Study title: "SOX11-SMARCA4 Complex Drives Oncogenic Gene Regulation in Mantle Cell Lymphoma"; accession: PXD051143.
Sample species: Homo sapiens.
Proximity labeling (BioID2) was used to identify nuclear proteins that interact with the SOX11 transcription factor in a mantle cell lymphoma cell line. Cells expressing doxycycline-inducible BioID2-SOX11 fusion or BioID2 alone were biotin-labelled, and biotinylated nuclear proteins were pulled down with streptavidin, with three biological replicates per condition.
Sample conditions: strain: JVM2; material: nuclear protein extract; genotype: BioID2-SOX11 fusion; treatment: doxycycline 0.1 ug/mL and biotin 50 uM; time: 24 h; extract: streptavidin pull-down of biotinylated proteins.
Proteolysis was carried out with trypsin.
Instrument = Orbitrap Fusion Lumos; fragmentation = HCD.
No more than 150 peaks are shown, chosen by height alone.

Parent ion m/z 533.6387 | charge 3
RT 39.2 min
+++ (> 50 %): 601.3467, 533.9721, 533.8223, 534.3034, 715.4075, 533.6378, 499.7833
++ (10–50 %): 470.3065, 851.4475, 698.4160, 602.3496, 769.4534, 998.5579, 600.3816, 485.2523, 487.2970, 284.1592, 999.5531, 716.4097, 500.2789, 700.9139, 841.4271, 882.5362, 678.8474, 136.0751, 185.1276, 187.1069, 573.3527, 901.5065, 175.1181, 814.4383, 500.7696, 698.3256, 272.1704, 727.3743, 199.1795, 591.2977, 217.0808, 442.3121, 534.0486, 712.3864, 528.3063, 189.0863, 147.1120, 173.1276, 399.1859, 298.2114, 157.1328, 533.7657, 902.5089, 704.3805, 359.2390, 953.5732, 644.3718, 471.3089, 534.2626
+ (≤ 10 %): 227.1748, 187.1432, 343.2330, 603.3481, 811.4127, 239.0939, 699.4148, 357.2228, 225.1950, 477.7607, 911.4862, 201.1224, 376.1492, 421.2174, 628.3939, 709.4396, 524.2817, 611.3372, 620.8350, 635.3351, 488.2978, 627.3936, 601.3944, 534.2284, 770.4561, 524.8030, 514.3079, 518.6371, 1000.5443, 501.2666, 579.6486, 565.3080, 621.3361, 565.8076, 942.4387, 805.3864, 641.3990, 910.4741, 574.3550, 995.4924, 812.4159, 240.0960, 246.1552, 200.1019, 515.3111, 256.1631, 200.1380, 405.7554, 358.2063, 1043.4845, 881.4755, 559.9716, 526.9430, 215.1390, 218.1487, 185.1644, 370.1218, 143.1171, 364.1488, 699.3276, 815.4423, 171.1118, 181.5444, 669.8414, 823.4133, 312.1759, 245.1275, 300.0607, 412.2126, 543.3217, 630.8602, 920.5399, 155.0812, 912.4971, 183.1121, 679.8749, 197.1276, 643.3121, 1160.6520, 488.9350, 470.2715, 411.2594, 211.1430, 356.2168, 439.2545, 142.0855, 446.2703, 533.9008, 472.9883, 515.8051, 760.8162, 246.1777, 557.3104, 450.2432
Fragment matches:
175.1181: y1
246.1552: y2
359.2390: y3
487.2970: y4
600.3816: y5
715.4075: y6
358.2063: y6(2+)
901.5065: y7
998.5579: y8
499.7833: y8(2+)
565.3080: y9(2+)
357.2228: b3
470.3065: b4
601.3467: b5
620.8350: b10(2+)
470.2715: y4-NH3
704.3805: b12-NH3(2+)
442.3121: a4
573.3527: a5
533.6378: parent(3+)
399.1859: internal PK(cm)D
471.3089: b4 M+1
488.2978: y4 M+1
565.8076: y9(2+) M+1
574.3550: a5 M+1
602.3496: b5 M+1
603.3481: b5 M+2
621.3361: b10(2+) M+1
716.4097: y6 M+1
902.5089: y7 M+1
999.5531: y8 M+1
Proposed peptide: RVTIMPK(cm)DIQLAR (favoured, 75%) or another sequence or form (outside chance, 25%)
Measured neutral mass: 1597.894 Da